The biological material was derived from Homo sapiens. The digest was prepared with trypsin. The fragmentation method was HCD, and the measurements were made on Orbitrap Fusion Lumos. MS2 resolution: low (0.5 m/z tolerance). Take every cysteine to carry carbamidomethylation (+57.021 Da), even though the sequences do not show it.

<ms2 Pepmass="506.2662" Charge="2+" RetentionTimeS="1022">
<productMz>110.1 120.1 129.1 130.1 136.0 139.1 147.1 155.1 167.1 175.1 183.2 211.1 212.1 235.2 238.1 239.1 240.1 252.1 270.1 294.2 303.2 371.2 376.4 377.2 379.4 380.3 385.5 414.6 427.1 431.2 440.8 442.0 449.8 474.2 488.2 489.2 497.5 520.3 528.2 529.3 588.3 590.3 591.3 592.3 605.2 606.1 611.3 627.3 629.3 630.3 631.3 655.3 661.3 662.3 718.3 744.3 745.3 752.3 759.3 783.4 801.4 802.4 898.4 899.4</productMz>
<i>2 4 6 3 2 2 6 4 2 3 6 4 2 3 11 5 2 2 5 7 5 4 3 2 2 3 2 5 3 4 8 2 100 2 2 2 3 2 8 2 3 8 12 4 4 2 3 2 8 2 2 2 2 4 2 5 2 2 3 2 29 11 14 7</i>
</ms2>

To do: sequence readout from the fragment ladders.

The precursor at m/z 506.2662 with charge 2+ has a neutral mass of 1010.518 Da.

y ladder (C-terminus first), start = water + proton (19.018):
y1 147.1: +128.1 = K/Q
y2 294.2: +147.1 = F
y3 431.2: +137.0 = H
y4 528.2: +97.0 = P
y5 629.3: +101.1 = T
y6 744.3: +115.0 = D
y7 801.4: +57.1 = G
y8 898.4: +97.0 = P
Last y ion to MH+: 113.1 = L/I

b fragments, read from the N-terminus, starting with one proton (1.007):
b2 211.1: +210.1 = a gap that may be L/I + P (this step gives no order)
b 718.3: +507.2 = an open gap
Interval from the last b ion to the full peptide (MH+ less H2O): 275.2 = a gap that may be C(+57.02) + D, or F + K/Q, or K/Q + M(+15.99) (this step gives no order)

The assignment is LPGDTPHFK, and calculation gives its mass as 1010.519 Da. The masses do not tell L from I or K from Q, so that choice is not read from the ladders.

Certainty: 0.99
Ion assignments: 110.1 is imm H | 120.1 is imm F | 129.1 is y1-H2O | 147.1 is y1 | 183.2 is a2 | 211.1 is b2 | 294.2 is y2 | 431.2 is y3 | 440.8 is y8-H2O 2+ | 449.8 is y8 2+ | 528.2 is y4 | 529.3 is y4 isotope | 611.3 is y5-H2O | 629.3 is y5 | 630.3 is y5 isotope | 718.3 is b7 | 744.3 is y6 | 745.3 is y6 isotope | 783.4 is y7-H2O | 801.4 is y7 | 802.4 is y7 isotope | 898.4 is y8 | 899.4 is y8 isotope